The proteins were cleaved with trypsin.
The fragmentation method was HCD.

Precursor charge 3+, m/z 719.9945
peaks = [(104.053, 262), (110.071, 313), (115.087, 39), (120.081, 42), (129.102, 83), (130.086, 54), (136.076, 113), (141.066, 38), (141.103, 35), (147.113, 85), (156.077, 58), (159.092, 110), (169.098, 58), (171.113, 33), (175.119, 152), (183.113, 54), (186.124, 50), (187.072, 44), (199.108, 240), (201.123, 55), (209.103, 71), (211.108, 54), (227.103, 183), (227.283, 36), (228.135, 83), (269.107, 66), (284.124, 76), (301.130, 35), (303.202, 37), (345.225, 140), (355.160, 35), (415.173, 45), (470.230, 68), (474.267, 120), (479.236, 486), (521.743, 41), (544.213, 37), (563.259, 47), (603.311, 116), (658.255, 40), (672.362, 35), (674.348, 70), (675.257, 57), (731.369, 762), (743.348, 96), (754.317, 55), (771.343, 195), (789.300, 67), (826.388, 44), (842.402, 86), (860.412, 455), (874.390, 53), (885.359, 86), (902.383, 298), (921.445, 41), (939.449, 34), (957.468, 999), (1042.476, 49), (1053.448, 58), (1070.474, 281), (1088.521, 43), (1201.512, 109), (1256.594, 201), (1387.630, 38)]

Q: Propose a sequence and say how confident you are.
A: LNENYHMPAMPEGAEEGIR (confident, 99%)

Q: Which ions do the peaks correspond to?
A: 104.05 [Imm-M], 110.07 [Imm-H], 136.08 [Imm-Y], 141.10 [internal-PA-CO], 169.10 [internal-PA], 171.11 [internal-GI], 175.12 [y1], 187.07 [internal-EG], 199.11 [internal-PE-CO], 211.11 [b2-NH3], 227.10 [internal-PE], 228.14 [b2], 269.11 [internal-HM], 284.12 [internal-PEG], 301.13 [internal-YH], 345.23 [y3], 355.16 [internal-PEGA], 415.17 [internal-NYH], 470.23 [y9-H2O 2+], 474.27 [y4], 479.24 [y9 2+], 544.21 [internal-ENYH], 603.31 [y5], 674.35 [y6], 731.37 [y7], 743.35 [a6], 754.32 [b6-NH3], 771.34 [b6], 842.40 [y8-H2O], 860.41 [y8], 874.39 [a7], 885.36 [b7-NH3], 902.38 [b7], 939.45 [y9-H2O], 957.47 [y9], 1042.48 [a9], 1053.45 [b9-NH3], 1070.47 [b9], 1201.51 [b10], 1256.59 [y12], 1387.63 [y13]

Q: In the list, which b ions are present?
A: b2, b6, b7, b9 and b10.

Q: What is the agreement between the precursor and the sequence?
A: The error is -0.1 ppm relative to the theoretical m/z of 719.9946.